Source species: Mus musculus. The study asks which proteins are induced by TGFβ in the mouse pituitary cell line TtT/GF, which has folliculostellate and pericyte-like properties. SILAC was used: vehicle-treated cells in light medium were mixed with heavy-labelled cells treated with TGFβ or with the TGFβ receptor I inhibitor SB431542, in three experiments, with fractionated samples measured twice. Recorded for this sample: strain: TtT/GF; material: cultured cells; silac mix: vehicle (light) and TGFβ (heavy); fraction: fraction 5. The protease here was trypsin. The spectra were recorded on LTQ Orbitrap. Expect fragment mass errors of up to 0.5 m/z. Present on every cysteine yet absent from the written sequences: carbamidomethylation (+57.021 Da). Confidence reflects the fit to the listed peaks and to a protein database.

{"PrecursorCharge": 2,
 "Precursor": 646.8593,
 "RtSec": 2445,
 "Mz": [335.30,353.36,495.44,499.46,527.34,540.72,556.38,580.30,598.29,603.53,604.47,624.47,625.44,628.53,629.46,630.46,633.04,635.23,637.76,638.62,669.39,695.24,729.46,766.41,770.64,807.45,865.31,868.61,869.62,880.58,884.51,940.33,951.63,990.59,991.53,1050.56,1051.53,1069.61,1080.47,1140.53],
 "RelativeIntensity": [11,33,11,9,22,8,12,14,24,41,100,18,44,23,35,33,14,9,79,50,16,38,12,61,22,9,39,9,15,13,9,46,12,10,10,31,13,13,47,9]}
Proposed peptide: VLSGAVAAEAAEAK(+6.02)
Probability correct: 99%
Competing matches: none
Modified residues: a heavy SILAC label on K14 | Chemical formula: C49[13C]6H95N15O20 | Theoretical neutral mass: 1291.7079 Da | Mass error: -3.0 ppm | Cleavages seen: 10 of 13 | From protein: Spliceosome associated factor 3, U4/U6 recycling protein (Sart3, Q9JLI8) | Protein positions: 38-51 | Taxon: Mus musculus | Measured neutral mass: 1291.704 Da
Assignments: [(637.76, "parent-H2O^2+"), (766.41, "y8"), (1080.47, "y12"), (940.33, "b11"), (865.31, "y9"), (695.24, "y7"), (353.36, "y3"), (598.29, "b7"), (527.34, "b6"), (624.47, "y6"), (669.39, "b8"), (869.62, "b10"), (580.30, "b7-H2O"), (1069.61, "b12"), (495.44, "y5"), (499.46, "a6"), (1140.53, "b13"), (540.72, "y12^2+")]